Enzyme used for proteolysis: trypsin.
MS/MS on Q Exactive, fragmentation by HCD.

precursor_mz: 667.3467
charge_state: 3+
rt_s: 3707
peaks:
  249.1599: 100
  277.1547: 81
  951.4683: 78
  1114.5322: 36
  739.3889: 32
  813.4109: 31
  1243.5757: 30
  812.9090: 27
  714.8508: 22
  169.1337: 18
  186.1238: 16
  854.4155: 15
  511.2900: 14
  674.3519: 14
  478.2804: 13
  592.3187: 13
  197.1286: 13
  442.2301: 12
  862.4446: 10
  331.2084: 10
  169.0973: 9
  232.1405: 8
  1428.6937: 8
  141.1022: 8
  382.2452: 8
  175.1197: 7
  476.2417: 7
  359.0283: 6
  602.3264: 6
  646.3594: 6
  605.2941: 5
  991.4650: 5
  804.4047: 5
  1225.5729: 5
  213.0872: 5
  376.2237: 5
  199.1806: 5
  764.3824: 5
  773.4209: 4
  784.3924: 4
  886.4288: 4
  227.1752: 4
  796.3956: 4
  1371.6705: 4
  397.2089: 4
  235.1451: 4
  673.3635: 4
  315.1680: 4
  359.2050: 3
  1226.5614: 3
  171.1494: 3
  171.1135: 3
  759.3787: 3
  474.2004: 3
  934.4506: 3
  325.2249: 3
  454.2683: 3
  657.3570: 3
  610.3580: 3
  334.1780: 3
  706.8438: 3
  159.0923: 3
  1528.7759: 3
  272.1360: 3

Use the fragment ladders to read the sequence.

The neutral mass of the precursor (m/z 667.3467, 3+) is 1999.018 Da.

The y ions, taken from the C-terminus, build up from water plus a proton (19.018):
y1 175.1197: +156.1019 = R
y2 232.1405: +57.0208 = G
y3 331.2084: +99.0679 = V
y4 478.2804: +147.0720 = F
y5 592.3187: +114.0383 = N
y6 739.3889: +147.0702 = F
y7 854.4155: +115.0266 = D
y8 951.4683: +97.0528 = P
y9 1114.5322: +163.0639 = Y
y10 1243.5757: +129.0435 = E
y11 1428.6937: +185.1180 = K(+57.02)
Remaining mass between the last y ion and MH+: 571.33 = unidentified residues

Here is the b series, read from the N-terminus and starting from a proton (1.007):
b2 277.1547: +276.1474 = a gap that could be L/I + Y
b3 376.2237: +99.0690 = V

From b 376.2237, y 1428.6937 and the neutral mass: 196.12 = a gap that could be P + V

From these steps alone: (276.1474 Da)V(196.12 Da)K[+57.0215]EYPDFNFVGR.

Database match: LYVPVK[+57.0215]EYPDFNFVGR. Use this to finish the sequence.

276.1474: LY, 276.147 by calculation
196.12: PV, 196.121 by calculation
Total: 1999.020 Da calculated, 1999.018 Da from the precursor.

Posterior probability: 90%
Peak labels:
- 249.1599: a2
- 277.1547: b2
- 951.4683: y8
- 1114.5322: y9
- 739.3889: y6
- 813.4109: y13++ isotope
- 1243.5757: y10
- 812.9090: y13++
- 714.8508: y11++
- 169.1337: VP-CO internal
- 854.4155: y7
- 511.2900: PVK[+57.0215]E internal
- 674.3519: PVK[+57.0215]EY internal
- 478.2804: y4
- 592.3187: y5
- 197.1286: VP internal
- 862.4446: y14++
- 331.2084: y3
- 232.1405: y2
- 1428.6937: y11
- 382.2452: PVK[+57.0215] internal
- 175.1197: y1
- 476.2417: y8++
- 1225.5729: y10-H2O
- 213.0872: PD internal
- 376.2237: b3
- 764.3824: y12++
- 315.1680: K[+57.0215]E internal
- 474.2004: PDFN internal
- 934.4506: y8-NH3